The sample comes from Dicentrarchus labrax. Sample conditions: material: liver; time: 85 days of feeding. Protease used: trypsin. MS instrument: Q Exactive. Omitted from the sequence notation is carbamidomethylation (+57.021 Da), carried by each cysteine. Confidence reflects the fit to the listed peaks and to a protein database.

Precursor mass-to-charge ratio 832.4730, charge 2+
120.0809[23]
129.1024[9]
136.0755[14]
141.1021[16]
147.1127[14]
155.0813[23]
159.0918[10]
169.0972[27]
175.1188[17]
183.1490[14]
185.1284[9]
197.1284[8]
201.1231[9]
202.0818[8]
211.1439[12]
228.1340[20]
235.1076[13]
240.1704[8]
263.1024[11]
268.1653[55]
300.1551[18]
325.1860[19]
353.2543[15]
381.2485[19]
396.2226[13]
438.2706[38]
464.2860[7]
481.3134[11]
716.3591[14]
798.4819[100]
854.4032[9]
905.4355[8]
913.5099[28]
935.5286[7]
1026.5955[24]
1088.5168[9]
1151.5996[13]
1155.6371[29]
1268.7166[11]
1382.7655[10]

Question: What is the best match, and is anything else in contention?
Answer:
1. APLNLEIDPTIQAIR - 0.99

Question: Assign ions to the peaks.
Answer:
* 141.1021 = a2
* 169.0972 = b2
* 175.1188 = y1
* 325.1860 = internal-PLN
* 396.2226 = b4
* 438.2706 = internal-PLNL
* 798.4819 = y7
* 913.5099 = y8
* 1026.5955 = y9
* 1155.6371 = y10
* 1268.7166 = y11
* 1382.7655 = y12

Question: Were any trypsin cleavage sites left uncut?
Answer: Zero.

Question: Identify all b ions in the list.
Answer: b2 and b4.

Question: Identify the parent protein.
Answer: 'Keratin, type II cytoskeletal 8' (KRT8, E6ZFH1), residues 117 to 131 (not unique: other genes encoding it, 1).